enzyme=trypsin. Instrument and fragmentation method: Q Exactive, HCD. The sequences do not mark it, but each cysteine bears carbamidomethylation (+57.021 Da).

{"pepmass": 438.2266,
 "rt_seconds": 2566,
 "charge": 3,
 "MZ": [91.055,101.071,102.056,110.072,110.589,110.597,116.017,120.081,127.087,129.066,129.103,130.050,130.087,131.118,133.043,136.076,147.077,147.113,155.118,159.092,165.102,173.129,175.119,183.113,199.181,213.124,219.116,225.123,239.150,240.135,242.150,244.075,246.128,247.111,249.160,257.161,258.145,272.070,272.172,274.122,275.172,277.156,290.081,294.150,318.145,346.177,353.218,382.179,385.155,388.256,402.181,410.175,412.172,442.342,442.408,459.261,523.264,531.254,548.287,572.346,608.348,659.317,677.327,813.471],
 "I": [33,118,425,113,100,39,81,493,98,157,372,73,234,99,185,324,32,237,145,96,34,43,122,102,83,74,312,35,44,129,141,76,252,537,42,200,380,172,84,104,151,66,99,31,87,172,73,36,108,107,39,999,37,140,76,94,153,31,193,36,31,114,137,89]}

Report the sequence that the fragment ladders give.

Precursor m/z 438.2266, charge 3+, neutral mass 1311.658 Da.

Beginning at water plus a proton (19.018), read the y ions from the C-terminus:
y1 147.113: +128.095 = K
y2 275.172: +128.059 = Q
y3 388.256: +113.084 = L/I
y4 548.287: +160.031 = C(+57.02)
y5 677.327: +129.040 = E
Taking the last y ion from MH+ leaves 635.34 = a gap, left open

b ions: N-terminus first, starting mass one proton (1.007):
b2 247.111: +246.104 = a gap, perhaps M(+15.99) + V
b3 410.175: +163.064 = Y
b4 523.264: +113.089 = L/I

Across the two ladders, b 523.264 to the complement of y 677.327: 113.08 = L/I

Putting the steps together: <gap 246.104>YLLECLQK. This is not a full sequence. Each L may be isoleucine.

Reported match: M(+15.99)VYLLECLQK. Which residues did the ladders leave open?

246.104 = M(+15.99)V (calculated 246.104)
The peptide's calculated mass is 1311.657 Da.

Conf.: 0.99
Peak labels:
101.071 immonium Q
102.056 immonium E
129.103 y1-H2O
130.087 y1-NH3
133.043 immonium C(cam)
136.076 immonium Y
147.113 y1
183.113 b2-CH4SO
219.116 a2
242.150 internal LQ
246.128 internal CL-CO
247.111 b2
249.160 internal YL-CO
257.161 y2-H2O
258.145 y2-NH3
272.070 internal EC-H2O
274.122 internal CL
275.172 y2
277.156 internal YL
290.081 internal EC
346.177 b3-CH4SO
382.179 a3
388.256 y3
402.181 internal CLQ
410.175 b3
459.261 b4-CH4SO
523.264 b4
548.287 y4
572.346 b5-CH4SO
659.317 y5-H2O
677.327 y5